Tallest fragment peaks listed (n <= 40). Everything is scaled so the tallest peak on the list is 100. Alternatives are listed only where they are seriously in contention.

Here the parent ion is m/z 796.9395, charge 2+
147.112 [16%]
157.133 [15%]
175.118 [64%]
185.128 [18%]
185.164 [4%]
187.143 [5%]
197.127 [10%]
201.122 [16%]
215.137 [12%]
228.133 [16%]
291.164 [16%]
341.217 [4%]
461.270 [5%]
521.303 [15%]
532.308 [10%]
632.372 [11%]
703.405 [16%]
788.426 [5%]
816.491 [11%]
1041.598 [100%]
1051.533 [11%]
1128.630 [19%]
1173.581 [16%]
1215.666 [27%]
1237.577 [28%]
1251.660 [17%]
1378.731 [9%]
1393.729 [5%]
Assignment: ITYSSPQLASVGLTR
Confidence: 99%
Share of listed intensity explained: 67% | Bonds covered: 8 of 14 | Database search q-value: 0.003 | Observed mass: 1591.864 Da
Peak assignments:
147.112 [16%] (none)
157.133 [15%] (internal LA-CO)
175.118 [64%] (y1)
185.128 [18%] (internal LA)
185.164 [4%] (none)
187.143 [5%] (a2)
197.127 [10%] (b2-H2O)
201.122 [16%] (none)
215.137 [12%] (b2)
228.133 [16%] (none)
291.164 [16%] (none)
341.217 [4%] (none)
461.270 [5%] (none)
521.303 [15%] (y10^2+)
532.308 [10%] (none)
632.372 [11%] (y6)
703.405 [16%] (y7)
788.426 [5%] (precursor-NH3^2+)
816.491 [11%] (y8)
1041.598 [100%] (y10)
1051.533 [11%] (none)
1128.630 [19%] (y11)
1173.581 [16%] (none)
1215.666 [27%] (y12)
1237.577 [28%] (none)
1251.660 [17%] (none)
1378.731 [9%] (y13)
1393.729 [5%] (none)

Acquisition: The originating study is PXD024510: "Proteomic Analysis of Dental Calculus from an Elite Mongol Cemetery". Shotgun palaeoproteomics of ancient human dental calculus from Mongol-era elite individuals in permafrost burials was used to detect dietary proteins, especially milk proteins from yak, horse, cattle and sheep/goat. Calculus from 11 adult individuals was analysed, one run per individual, with no experimental groups. Recorded for this sample: organism: Homo sapiens; material: dental calculus (archaeological); extract: SP3 protein extraction, trypsin digest. The peptides result from digestion with trypsin.